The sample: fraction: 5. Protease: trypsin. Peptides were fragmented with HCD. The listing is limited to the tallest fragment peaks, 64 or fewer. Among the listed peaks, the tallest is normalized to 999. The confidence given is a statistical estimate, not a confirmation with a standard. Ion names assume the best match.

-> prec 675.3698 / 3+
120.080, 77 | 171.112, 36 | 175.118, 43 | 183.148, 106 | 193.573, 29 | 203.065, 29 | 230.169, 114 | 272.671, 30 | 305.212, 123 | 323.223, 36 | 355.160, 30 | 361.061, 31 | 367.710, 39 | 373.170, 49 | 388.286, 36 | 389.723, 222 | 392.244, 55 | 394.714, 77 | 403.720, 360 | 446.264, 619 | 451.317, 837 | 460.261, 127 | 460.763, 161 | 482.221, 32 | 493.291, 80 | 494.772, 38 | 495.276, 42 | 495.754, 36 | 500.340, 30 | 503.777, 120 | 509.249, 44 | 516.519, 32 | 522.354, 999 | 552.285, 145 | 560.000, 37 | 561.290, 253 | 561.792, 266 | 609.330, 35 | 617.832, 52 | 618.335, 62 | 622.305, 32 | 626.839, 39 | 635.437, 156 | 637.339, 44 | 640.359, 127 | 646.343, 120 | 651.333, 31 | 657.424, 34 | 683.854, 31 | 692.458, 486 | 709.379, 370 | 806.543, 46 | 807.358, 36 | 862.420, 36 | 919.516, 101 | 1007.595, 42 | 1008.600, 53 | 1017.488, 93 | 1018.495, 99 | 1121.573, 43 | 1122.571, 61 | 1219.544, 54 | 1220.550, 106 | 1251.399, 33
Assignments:
ion	m/z
y1+	451.317
y2+	522.354
y3+	635.437
y4+	692.458
y7+	1007.595
b1+	392.244
b2+	493.291
b3+	640.359
b4+	807.358
b6+	1017.488
b8+	1219.544
b4-H3PO4+	709.379
b6-H3PO4+	919.516
b8-H3PO4+	1121.573
int LG	171.112
int SD	203.065
int SDLG	373.170
imm F	120.080
whole tag	305.212
y7+ 13C	1008.600
b6+ 13C	1018.495
Match: (+304.21)-STFS(+79.97)PISDLGLAK(+304.21)
Probability: 0.90
Runners-up: (+304.21)-STFS(+79.97)PISDIGLAK(+304.21) (prob. 0.05)
PTMs: a TMTpro tag on the N-terminus, phosphorylation on S4 and a TMTpro tag on K13
Elemental formula: C76[13C]14H149N16[15N]4O29P
Intensity explained: 50%
Residues the ladder does not order: P5-I6, S7-D8